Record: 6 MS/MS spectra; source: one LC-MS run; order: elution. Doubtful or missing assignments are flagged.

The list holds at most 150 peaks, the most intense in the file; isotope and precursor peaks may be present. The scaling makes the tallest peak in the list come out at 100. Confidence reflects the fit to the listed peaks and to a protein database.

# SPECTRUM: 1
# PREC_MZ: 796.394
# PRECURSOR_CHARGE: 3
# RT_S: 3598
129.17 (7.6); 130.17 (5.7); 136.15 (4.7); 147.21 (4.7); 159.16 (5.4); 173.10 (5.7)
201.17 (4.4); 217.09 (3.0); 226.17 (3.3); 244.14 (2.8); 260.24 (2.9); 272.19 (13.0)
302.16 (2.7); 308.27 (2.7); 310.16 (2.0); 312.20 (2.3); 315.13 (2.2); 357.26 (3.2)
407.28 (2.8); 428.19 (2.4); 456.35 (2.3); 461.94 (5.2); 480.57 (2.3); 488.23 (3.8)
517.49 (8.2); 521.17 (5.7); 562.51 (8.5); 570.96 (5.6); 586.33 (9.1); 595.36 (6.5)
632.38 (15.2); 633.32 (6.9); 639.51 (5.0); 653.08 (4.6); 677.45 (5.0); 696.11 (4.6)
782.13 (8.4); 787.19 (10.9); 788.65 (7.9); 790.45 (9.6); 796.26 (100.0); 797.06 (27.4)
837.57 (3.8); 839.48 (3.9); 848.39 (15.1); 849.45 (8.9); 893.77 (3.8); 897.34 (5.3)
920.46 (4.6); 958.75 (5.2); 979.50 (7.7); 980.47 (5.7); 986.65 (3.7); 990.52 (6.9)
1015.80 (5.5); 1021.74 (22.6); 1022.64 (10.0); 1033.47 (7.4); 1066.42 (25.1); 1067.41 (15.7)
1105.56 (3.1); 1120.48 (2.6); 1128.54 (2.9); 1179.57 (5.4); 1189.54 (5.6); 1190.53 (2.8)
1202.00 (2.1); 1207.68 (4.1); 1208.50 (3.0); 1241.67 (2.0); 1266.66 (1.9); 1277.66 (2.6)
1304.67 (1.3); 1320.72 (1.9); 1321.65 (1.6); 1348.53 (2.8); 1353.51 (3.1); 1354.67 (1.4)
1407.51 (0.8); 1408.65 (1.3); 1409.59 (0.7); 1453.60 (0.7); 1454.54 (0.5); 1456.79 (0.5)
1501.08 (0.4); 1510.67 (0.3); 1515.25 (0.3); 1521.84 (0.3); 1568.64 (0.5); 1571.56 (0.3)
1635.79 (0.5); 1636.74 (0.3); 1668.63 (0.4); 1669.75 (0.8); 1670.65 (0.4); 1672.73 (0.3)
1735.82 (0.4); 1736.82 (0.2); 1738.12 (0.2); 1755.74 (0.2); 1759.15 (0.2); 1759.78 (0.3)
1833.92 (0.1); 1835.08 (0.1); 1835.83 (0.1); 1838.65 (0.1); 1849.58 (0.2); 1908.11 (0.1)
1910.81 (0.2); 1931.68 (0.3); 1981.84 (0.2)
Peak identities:
| m/z | ion |
|---|---|
| 147.21 | y1 |
| 260.24 | y2 |
| 407.28 | y3 |
| 632.38 | y5 |
| 979.50 | y8 |
| 1066.42 | y9 |
| 1179.57 | y10 |
| 1266.66 | y11 |
| 1353.51 | y12 |
| 677.45 | y12++ |
| 173.10 | b2 |
| 1033.47 | b10 |
| 517.49 | b10++ |
| 1207.68 | b12 |
| 1320.72 | b13 |
| 1407.51 | b14 |
| 990.52 | b19++ |
| 129.17 | y1-H2O |
| 1189.54 | b12-H2O |
| 595.36 | b12-H2O++ |
| 848.39 | y7 or b8 |
| 136.15 | imm(Y) |
| 633.32 | y5 isotope |
| 980.47 | y8 isotope |
| 1067.41 | y9 isotope |
| 1208.50 | b12 isotope |
| 1321.65 | b13 isotope |
| 1354.67 | y12 isotope |
Shortlist: {"ATYRGGLEGQSSISMTDPQFLK selected as M+1": "98%"}
Elemental formula: C103H164N28O35S
Organism: Mus musculus
Observed mass: 2386.160 Da (M+1 peak)
Order not shown by the fragments: A1-T2, Y3-Q10, M15-D17, P18-Q19

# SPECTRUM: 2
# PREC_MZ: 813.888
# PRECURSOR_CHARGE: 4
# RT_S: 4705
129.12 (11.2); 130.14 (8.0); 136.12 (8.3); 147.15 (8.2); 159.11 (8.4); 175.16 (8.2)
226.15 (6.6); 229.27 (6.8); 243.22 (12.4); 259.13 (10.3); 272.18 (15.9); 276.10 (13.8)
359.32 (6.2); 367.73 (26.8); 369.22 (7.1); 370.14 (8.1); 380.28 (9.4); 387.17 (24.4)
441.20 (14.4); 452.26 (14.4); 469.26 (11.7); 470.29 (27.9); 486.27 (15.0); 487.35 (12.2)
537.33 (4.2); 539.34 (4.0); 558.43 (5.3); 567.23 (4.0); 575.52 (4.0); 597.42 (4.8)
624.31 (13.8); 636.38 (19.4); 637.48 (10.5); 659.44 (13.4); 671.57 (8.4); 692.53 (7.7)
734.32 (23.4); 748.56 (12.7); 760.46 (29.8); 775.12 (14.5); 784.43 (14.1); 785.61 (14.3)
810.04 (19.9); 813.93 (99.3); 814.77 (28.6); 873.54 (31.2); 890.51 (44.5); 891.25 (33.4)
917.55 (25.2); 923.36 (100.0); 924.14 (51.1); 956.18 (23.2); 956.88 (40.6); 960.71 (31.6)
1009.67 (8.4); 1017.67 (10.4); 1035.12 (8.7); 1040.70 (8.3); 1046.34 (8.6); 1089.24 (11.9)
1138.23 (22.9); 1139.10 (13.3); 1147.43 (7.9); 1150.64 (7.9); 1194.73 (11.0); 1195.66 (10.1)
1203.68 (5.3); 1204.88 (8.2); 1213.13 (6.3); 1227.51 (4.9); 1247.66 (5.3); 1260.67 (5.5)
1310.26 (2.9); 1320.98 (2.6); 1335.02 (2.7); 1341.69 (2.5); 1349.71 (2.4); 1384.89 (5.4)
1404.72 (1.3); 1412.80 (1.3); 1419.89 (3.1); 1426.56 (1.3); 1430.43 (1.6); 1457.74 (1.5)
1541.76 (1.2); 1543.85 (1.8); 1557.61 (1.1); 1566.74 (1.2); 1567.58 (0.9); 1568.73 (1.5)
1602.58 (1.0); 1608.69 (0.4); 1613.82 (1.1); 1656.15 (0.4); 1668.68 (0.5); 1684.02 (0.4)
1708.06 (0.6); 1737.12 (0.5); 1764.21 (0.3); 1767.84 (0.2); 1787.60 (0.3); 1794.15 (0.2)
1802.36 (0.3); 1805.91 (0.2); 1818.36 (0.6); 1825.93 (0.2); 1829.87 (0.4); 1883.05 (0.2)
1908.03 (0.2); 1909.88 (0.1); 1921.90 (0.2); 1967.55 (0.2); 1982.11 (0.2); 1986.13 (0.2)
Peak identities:
| m/z | ion |
|---|---|
| 175.16 | y1 |
| 272.18 | y2 |
| 470.29 | y4 |
| 734.32 | y6 |
| 367.73 | y6++ |
| 1341.69 | y11 |
| 671.57 | y11++ |
| 1825.93 | y15 |
| 1138.23 | y19++ |
| 923.36 | y23+++ |
| 259.13 | b3 |
| 387.17 | b4 |
| 486.27 | b5 |
| 956.88 | b17++ |
| 1203.68 | b21++ |
| 960.71 | b25+++ |
| 452.26 | y4-H2O |
| 539.34 | y5-H3PO4 |
| 636.38 | y6-H3PO4 |
| 1335.02 | y23-H3PO4++ |
| 890.51 | y23-H3PO4+++ |
| 1384.89 | y24-H3PO4++ |
| 369.22 | b4-H2O |
| 370.14 | b4-NH3 |
| 469.26 | b5-NH3 |
| 1194.73 | y20++ or b21-H2O++ |
| 136.12 | imm(Y) |
| 637.48 | y6-H3PO4 isotope |
Shortlist: {"SGNQVSEYISNTFLDKQHEVEIPS(ph)PTPR": "85%", "SGNQVSEYISNTFLDKQHEVEIPSPT(ph)PR": "15%"}
Positional isomers that this scan does not fully resolve.
Elemental formula: C138H215N38O51P
Organism: Mus musculus
Observed mass: 3251.523 Da
Order not shown by the fragments: S1-N3, S6-I9, S10-F13, L14-Q17, H18-E21, P23-S24

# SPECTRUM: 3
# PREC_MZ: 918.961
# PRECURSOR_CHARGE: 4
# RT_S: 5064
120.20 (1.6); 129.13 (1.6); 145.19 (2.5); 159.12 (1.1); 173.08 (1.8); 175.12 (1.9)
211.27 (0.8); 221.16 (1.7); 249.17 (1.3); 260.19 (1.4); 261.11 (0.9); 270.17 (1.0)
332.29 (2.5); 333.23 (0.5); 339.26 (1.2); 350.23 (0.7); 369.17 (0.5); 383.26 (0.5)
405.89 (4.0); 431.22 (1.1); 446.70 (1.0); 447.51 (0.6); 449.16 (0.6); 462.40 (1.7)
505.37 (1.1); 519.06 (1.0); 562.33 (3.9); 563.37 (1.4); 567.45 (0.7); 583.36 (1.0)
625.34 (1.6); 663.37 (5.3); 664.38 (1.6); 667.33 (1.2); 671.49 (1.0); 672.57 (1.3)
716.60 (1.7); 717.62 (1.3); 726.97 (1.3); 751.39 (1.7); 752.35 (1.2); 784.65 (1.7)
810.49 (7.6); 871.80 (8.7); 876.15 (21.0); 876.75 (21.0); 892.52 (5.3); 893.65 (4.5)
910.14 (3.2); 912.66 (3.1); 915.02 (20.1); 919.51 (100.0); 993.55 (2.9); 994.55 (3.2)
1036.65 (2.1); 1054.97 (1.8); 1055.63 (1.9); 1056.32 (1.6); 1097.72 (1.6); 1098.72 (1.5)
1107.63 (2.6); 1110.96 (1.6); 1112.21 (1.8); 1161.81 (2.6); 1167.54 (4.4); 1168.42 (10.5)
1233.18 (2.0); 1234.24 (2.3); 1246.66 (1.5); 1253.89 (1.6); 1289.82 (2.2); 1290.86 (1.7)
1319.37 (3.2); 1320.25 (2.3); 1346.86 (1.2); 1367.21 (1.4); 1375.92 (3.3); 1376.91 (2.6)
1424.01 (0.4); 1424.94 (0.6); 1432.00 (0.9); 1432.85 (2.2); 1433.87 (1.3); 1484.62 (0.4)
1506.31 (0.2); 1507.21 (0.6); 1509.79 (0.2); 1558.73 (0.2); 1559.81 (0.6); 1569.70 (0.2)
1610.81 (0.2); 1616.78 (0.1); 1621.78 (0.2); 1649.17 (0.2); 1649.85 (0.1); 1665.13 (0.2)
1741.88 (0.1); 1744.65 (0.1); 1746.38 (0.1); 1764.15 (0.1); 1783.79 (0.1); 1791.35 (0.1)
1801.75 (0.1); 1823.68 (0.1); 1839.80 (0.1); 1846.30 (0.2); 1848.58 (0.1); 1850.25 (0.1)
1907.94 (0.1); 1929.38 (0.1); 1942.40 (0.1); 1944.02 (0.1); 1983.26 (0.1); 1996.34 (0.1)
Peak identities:
| m/z | ion |
|---|---|
| 175.12 | y1 |
| 505.37 | y4 |
| 562.33 | y5 |
| 663.37 | y6 |
| 332.29 | y6++ |
| 810.49 | y7 |
| 405.89 | y7++ |
| 462.40 | y8++ |
| 1036.65 | y9 |
| 519.06 | y9++ |
| 583.36 | y10++ |
| 726.97 | y13++ |
| 784.65 | y14++ |
| 892.52 | y16++ |
| 1168.42 | y21++ |
| 1054.97 | y29+++ |
| 1097.72 | y30+++ |
| 173.08 | b2 |
| 270.17 | b3 |
| 383.26 | b4 |
| 1110.96 | b21++ |
| 1319.37 | b25++ |
| 1375.92 | b26++ |
| 145.19 | a2 |
| 120.20 | imm(F) |
| 563.37 | y5 isotope |
| 664.38 | y6 isotope |
Shortlist: {"TAPLQCIS(-h2o)M(ox)AEGHTKPILCLDATDELLFTGSKDR": "30%", "TAPLQCISM(ox)AE(-h2o)GHTKPILCLDATDELLFTGSKDR": "30%", "TAPLQCISM(ox)AEGHT(-h2o)KPILCLDATDELLFTGSKDR": "15%"}
Positional isomers that this scan does not fully resolve.
Observed mass: 3671.815 Da

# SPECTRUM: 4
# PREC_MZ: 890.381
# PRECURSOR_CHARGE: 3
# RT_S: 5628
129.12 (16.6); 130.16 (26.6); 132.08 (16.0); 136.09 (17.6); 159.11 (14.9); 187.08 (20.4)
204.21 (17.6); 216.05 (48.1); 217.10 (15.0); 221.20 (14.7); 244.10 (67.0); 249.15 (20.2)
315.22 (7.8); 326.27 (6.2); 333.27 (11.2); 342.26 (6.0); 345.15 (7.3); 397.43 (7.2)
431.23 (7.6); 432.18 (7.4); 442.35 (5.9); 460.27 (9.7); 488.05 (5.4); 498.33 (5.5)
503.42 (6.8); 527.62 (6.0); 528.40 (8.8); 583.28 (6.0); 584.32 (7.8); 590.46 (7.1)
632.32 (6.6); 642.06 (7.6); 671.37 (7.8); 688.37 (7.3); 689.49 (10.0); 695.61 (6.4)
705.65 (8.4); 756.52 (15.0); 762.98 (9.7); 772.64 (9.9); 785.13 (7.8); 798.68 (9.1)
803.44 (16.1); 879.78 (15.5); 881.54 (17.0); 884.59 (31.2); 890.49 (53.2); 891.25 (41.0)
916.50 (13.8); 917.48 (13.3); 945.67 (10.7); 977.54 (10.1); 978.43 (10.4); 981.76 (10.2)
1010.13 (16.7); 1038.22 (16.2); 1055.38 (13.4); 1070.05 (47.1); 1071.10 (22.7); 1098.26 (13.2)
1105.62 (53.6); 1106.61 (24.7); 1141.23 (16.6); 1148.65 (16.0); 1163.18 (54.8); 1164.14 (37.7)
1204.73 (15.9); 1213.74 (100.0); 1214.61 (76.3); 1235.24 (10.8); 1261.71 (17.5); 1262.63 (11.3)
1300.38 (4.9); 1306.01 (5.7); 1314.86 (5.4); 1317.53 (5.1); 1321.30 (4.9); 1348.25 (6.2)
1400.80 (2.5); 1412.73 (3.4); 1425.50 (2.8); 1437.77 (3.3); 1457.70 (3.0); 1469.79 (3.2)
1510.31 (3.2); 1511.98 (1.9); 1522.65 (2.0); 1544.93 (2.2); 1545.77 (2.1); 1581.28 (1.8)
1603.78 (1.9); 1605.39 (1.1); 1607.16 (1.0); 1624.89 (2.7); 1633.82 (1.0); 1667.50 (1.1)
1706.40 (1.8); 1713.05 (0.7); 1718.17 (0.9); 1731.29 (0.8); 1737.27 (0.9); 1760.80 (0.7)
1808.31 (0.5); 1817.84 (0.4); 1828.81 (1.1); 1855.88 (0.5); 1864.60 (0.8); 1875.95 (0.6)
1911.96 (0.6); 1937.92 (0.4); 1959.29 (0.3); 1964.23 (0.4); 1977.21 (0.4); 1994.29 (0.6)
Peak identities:
| m/z | ion |
|---|---|
| 204.21 | y2 |
| 333.27 | y3 |
| 632.32 | y6 |
| 689.49 | y7 |
| 584.32 | y11++ |
| 642.06 | y12++ |
| 705.65 | y13++ |
| 756.52 | y14++ |
| 1070.05 | y19++ |
| 1105.62 | y20++ |
| 1163.18 | y21++ |
| 1213.74 | y22++ |
| 244.10 | b2 |
| 345.15 | b3 |
| 460.27 | b4 |
| 1055.38 | b9 |
| 129.12 | y1-H2O |
| 130.16 | y1-NH3 |
| 187.08 | y2-NH3 |
| 315.22 | y3-H2O |
| 671.37 | y7-H2O |
| 1204.73 | y22-H2O++ |
| 216.05 | a2 |
| 884.59 | parent-H2O+++ |
| 136.09 | imm(Y) |
| 159.11 | imm(W) |
Shortlist: {"GWTDACE(-h2o)M(ox)YCTQDLHDLGSLVEGK": "50%", "GWTDACEM(ox)YCT(-h2o)QDLHDLGSLVEGK": "20%", "GWTDACEM(ox)YCTQD(-h2o)LHDLGSLVEGK": "5%"}
Positional isomers that this scan does not fully resolve.
Observed mass: 2668.121 Da

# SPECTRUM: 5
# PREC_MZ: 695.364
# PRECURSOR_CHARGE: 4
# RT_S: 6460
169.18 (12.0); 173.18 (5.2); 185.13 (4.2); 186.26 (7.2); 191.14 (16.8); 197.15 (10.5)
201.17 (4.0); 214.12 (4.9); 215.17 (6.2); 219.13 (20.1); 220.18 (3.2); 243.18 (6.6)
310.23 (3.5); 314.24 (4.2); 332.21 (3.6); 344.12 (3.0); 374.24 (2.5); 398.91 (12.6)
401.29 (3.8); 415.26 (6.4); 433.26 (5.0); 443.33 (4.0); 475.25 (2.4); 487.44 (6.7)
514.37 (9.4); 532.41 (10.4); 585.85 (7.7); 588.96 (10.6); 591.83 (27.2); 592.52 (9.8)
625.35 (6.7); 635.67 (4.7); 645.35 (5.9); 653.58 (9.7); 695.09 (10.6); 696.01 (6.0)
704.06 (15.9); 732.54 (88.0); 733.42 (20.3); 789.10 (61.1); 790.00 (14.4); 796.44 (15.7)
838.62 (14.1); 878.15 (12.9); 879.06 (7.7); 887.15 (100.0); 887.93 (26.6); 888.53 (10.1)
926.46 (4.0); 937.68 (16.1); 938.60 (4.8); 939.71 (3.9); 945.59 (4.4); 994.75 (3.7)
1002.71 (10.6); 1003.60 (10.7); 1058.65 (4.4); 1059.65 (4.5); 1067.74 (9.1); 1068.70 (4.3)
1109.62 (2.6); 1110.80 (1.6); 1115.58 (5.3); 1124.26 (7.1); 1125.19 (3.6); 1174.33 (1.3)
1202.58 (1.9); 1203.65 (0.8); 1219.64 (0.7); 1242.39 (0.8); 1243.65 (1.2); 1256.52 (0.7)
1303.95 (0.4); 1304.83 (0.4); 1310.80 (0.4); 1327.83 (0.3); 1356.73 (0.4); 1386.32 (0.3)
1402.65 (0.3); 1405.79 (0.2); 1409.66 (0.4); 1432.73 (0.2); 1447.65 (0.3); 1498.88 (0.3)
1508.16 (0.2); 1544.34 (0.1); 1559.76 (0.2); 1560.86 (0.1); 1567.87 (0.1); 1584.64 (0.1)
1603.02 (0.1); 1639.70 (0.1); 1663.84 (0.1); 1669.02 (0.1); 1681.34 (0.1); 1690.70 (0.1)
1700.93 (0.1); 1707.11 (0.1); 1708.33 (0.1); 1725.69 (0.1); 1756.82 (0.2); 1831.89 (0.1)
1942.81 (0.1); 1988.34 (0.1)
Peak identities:
| m/z | ion |
|---|---|
| 588.96 | y10++ |
| 653.58 | y11++ |
| 704.06 | y12++ |
| 732.54 | y13++ |
| 789.10 | y14++ |
| 838.62 | y15++ |
| 887.15 | y16++ |
| 591.83 | y16+++ |
| 937.68 | y17++ |
| 625.35 | y17+++ |
| 1002.71 | y18++ |
| 1067.74 | y19++ |
| 1124.26 | y20++ |
| 219.13 | b2 |
| 332.21 | b3 |
| 433.26 | b4 |
| 532.41 | b5 |
| 645.35 | b6 |
| 214.12 | y2-H2O |
| 215.17 | y2-NH3 |
| 878.15 | y16-H2O++ |
| 1058.65 | y19-H2O++ |
| 201.17 | b2-H2O |
| 314.24 | b3-H2O |
| 415.26 | b4-H2O |
| 514.37 | b5-H2O |
| 191.14 | a2 |
Shortlist: {"AFITVLEMTPVLGTEIINYRD(-h2o)GMGR": "70%"}
Observed mass: 2777.427 Da

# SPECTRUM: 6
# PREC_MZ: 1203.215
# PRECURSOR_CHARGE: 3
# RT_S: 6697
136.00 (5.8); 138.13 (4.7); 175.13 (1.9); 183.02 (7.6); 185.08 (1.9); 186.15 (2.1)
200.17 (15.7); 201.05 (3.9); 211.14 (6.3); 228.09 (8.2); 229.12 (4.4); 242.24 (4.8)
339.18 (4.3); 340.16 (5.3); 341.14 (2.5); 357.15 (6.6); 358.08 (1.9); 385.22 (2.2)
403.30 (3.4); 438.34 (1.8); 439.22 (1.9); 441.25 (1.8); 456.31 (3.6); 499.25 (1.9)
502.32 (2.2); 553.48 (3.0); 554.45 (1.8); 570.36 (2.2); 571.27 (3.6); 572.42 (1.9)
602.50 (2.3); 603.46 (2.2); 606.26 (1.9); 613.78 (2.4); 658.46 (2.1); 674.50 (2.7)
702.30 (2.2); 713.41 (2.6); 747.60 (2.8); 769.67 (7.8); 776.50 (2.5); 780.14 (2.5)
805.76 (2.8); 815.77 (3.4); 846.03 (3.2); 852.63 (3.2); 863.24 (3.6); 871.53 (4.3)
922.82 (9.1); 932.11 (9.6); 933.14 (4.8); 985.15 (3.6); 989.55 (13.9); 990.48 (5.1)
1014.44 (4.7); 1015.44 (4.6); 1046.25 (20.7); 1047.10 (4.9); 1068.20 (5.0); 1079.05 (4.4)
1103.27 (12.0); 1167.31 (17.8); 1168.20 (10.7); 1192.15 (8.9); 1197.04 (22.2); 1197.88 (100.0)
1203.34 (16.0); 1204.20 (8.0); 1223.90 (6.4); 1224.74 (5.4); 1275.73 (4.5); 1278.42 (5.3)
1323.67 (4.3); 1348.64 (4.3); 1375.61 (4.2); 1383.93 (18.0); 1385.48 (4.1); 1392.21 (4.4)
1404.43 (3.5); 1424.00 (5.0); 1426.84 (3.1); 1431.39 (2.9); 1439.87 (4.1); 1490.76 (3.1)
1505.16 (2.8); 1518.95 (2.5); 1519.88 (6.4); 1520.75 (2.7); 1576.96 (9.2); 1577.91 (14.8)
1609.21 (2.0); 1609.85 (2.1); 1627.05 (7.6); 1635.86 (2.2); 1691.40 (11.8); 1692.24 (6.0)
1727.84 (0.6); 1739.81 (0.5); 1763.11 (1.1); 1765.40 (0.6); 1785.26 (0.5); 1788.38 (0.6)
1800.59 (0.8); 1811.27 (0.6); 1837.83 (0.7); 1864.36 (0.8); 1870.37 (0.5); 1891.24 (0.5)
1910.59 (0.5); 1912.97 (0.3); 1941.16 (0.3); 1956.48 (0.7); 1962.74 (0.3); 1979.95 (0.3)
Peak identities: none
Shortlist: unassigned
Observed mass: 3606.623 Da

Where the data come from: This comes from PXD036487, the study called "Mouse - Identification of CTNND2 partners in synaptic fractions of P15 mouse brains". Sample from Mus musculus. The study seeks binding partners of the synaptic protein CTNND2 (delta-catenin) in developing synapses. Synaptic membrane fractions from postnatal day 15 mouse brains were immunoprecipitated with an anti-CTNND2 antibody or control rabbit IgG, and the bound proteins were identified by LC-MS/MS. Recorded for this sample: strain: Swiss; material: brain synaptic membrane fraction; time: postnatal day 15. The peptides come from proteins digested with trypsin. The peptide ions were fragmented by HCD; the mass spectrometer was Orbitrap Fusion. Fragment masses are of low resolution, good to about 0.5 m/z.